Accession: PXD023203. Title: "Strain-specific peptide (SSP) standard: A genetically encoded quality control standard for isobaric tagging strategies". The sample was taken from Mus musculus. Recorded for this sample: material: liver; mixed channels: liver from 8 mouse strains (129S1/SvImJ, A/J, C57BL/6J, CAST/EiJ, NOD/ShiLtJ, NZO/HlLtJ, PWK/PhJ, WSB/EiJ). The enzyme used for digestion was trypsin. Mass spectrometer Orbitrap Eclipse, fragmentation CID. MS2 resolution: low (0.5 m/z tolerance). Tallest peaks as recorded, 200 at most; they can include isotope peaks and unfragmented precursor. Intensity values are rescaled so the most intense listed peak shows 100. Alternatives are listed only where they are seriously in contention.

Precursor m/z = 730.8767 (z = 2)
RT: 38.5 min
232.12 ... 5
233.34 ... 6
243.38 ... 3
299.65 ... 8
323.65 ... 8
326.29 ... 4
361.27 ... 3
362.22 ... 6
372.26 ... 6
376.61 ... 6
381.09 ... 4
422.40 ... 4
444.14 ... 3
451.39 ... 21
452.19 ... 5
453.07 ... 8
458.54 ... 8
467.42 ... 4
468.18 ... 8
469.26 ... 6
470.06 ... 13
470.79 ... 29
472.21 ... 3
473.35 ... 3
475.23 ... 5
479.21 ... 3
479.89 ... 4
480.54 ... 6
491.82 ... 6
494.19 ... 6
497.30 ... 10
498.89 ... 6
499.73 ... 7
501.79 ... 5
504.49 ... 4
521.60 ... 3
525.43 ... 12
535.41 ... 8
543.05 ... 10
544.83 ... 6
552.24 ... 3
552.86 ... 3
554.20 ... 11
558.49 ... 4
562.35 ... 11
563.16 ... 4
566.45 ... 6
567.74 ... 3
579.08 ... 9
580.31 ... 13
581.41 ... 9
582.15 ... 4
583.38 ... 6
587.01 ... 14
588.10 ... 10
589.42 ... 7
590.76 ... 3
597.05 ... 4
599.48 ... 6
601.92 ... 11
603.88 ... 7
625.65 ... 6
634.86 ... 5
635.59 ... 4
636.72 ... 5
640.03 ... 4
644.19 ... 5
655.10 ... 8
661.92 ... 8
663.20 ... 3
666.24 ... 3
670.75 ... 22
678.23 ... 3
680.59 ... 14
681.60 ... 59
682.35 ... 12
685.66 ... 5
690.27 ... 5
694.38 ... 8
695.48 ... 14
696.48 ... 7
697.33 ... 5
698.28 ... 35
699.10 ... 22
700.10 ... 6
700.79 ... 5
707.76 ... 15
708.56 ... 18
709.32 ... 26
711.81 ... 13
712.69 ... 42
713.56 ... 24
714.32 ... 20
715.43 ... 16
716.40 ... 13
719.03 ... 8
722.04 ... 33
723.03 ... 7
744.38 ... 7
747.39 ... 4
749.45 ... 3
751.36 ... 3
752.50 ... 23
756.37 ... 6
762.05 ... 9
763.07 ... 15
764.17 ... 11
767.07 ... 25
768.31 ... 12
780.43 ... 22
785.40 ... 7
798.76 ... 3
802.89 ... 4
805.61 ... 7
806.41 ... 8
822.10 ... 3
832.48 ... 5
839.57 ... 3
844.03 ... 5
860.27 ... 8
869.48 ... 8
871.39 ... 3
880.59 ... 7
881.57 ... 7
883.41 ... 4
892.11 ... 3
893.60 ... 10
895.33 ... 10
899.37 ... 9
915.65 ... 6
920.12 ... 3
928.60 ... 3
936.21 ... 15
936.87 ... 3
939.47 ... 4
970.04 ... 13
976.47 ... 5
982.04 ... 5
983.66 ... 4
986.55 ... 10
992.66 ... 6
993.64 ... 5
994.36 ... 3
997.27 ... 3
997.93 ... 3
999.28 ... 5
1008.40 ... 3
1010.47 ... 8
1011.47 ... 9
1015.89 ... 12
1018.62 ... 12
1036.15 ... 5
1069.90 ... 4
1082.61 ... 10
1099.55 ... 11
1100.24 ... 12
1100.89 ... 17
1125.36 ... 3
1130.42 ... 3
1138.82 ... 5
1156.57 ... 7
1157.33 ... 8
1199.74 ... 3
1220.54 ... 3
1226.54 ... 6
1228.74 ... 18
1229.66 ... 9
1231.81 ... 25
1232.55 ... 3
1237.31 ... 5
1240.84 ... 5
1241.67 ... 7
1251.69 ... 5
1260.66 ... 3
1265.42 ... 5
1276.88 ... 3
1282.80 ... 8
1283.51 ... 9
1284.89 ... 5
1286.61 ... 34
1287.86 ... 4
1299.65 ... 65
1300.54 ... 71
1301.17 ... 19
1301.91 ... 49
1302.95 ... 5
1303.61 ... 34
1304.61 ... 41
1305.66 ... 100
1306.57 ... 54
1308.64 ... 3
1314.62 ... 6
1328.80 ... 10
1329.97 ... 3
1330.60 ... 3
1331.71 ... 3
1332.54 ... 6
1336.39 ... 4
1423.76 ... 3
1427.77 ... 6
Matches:
1. (tmtpro)-GYGVAFSNGER (confident, 99%)
Chemical formula: C58[13C]7H98N16[15N]2O20
Monoisotopic mass: 1459.7380 Da
Explained intensity: 15%
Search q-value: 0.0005
Neutral mass: 1459.739 Da
Explained peaks:
y3 361.27
b1 362.22
y4 475.23
a2 497.30
b2 525.43
a3 554.20
y5 562.35
y5 M+1 563.16
b4 681.60
y6 709.32
precursor-H2O^2 722.04
b5 752.50
y7 780.43
b6 899.37
b7 986.55
b8-H2O or y10-NH3 1082.61
y10 1099.55
b10 1286.61